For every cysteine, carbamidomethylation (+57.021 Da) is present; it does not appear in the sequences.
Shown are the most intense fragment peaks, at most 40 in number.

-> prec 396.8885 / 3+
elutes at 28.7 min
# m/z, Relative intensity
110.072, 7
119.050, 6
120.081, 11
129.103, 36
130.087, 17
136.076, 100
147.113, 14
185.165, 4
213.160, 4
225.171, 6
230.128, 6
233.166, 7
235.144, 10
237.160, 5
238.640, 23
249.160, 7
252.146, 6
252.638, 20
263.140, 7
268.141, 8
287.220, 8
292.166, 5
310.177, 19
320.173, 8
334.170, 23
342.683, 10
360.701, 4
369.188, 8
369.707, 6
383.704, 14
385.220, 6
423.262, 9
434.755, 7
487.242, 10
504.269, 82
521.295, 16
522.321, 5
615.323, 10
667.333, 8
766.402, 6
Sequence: [+43.0058]-QHLVYFIPK as its M+1 isotope
Conf.: 15%
Competing matches: [+43.0058]-Q[+0.9840]HLVYFIPK (confidence 15%)
A deamidated peptide is hard to tell from a heavier isotope of the unmodified one.
Neutral mass: 1187.644 Da (M+1 peak)
Labelled peaks, assuming the first: 110.072 is Imm-H | 120.081 is Imm-F | 129.103 is y1-H2O | 130.087 is y1-NH3 | 136.076 is Imm-Y | 147.113 is y1 | 334.170 is b5-NH3++ | 342.683 is b5++

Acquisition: The biological source of the sample is Homo sapiens. Fragmentation | HCD.